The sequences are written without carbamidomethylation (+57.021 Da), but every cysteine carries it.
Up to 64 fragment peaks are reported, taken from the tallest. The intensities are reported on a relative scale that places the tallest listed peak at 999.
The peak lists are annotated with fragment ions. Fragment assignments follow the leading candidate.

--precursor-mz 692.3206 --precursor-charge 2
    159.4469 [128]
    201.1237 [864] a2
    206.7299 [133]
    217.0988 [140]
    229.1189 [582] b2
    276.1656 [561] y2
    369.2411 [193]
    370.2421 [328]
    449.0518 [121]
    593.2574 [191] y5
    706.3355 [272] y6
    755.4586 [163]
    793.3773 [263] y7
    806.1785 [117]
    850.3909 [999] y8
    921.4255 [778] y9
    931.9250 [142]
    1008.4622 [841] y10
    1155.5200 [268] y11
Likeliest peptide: DLFSAGSLDSDTR (prob. 0.99)
Mods: none
Theoretical neutral mass: 1382.6314 Da
Precursor error: -3.4 ppm
Intensity explained: 79%
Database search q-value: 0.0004
Observed mass: 1382.627 Da
Residues whose order the peaks leave open: D1-L2, D9-D11, T12-R13

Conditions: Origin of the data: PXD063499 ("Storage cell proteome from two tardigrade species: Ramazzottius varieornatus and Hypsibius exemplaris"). The study's record names Ramazzottius varieornatus and Hypsibius exemplaris. Storage cells from 100 starved adults per replicate isolated in HBSS, filtered (35 µm), processed with iST kit (lysis, trypsin digestion); nanoLC C18 120 min gradient, Orbitrap Exploris 480 with FAIMS (CV -45/-60), DDA HCD. Conditions of this sample: material: storage cells; treatment: starved 48 h. Digestion enzyme: trypsin. Measured on Orbitrap Exploris 480 (HCD).